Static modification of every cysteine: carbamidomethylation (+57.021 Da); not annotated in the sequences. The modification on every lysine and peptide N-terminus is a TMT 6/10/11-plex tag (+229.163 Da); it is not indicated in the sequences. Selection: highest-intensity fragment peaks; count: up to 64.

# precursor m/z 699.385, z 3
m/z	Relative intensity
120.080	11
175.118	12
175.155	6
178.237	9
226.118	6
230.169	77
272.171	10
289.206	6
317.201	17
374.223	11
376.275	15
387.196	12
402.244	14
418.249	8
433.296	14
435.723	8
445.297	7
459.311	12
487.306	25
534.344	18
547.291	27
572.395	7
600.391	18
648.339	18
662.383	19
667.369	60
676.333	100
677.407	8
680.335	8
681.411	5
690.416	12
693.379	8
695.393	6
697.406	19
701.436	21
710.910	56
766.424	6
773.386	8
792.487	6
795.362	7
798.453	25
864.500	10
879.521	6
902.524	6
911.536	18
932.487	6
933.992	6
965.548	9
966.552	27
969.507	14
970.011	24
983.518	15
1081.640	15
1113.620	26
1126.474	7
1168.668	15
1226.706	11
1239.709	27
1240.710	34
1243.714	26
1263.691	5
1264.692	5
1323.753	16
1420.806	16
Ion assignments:
y1 +R	175.118
y2 +P	272.171
y4 +YK	792.487
y5 +S	879.521
y6 +S	966.552
y7 +F	1113.620
y8 +L	1226.706
y9 +P	1323.753
y9²⁺	662.383
y10 +P	1420.806
y10²⁺	710.910
b1 +S	317.201
b2 +T	418.249
b3 +E	547.291
b4 +E	676.333
b5 +P	773.386
b7 +PL	983.518
y11-H2O²⁺	766.424
a1	289.206
a4	648.339
precursor-H2O³⁺	693.379
int. SSYK	695.393
Imm-F	120.080
whole tag	230.169
Best candidate: STEEPPLFSSYKPR (0.99)
Theoretical neutral mass: 2095.1356 Da
Cleavages seen: 12 of 13
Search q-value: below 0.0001
Precursor neutral mass: 2095.133 Da

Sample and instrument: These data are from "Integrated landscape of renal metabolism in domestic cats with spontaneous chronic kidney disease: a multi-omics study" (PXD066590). The sample material stems from Felis catus. Recorded for this sample: material: kidney cortex. The protease used was trypsin. The instrument was Orbitrap Fusion Lumos.